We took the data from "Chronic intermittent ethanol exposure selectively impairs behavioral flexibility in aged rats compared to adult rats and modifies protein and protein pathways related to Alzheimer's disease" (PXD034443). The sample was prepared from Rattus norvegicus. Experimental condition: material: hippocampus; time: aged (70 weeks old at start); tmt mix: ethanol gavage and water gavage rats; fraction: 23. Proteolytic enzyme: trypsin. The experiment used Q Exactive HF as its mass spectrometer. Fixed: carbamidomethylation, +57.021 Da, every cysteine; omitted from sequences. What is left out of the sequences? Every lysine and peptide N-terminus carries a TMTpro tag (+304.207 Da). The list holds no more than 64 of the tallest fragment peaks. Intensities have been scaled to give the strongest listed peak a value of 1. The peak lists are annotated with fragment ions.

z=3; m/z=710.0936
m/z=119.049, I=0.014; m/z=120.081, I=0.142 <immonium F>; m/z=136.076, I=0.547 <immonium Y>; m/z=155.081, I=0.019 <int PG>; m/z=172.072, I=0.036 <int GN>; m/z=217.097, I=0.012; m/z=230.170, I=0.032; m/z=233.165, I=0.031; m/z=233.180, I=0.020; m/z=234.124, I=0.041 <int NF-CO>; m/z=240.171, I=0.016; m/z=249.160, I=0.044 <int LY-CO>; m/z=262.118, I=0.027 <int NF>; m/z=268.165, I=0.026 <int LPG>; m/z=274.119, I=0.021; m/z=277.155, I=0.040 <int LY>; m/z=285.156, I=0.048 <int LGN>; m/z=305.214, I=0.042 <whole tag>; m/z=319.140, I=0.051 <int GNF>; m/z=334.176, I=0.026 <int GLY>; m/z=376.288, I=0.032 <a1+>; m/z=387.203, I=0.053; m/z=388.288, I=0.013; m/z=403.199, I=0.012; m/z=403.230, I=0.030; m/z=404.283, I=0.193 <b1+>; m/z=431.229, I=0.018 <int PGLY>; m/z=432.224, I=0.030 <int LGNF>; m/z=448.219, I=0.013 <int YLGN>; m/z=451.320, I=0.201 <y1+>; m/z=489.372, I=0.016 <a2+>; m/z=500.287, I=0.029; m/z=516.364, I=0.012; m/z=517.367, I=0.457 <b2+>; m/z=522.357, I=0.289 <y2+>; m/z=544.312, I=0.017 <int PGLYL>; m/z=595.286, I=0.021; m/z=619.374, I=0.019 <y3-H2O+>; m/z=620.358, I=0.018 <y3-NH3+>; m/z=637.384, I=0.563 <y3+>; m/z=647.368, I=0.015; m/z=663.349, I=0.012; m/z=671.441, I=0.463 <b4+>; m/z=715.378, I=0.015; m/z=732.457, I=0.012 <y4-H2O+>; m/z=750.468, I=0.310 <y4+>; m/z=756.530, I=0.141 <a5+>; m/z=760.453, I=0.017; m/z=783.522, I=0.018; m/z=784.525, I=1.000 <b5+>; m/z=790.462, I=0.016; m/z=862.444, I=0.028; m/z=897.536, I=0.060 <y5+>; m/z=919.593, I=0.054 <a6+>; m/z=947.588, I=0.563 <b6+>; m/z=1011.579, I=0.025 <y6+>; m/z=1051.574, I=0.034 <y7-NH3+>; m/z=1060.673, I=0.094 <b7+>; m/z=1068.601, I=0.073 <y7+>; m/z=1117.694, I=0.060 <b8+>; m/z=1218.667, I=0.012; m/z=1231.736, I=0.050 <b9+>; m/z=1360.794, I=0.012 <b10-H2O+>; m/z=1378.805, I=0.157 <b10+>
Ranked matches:
  VLPGLYLGNFIDAK | 0.99
PTMs: only the fixed ones | Chemical formula: C89[13C]14H164N18[15N]4O25 | Precursor mass error: +0.0 ppm | Explained intensity: 93% | Bond coverage: 12 of 13 | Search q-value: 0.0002 | Organism: Rattus norvegicus | Neutral mass: 2127.259 Da | Order taken from the database: P3-G4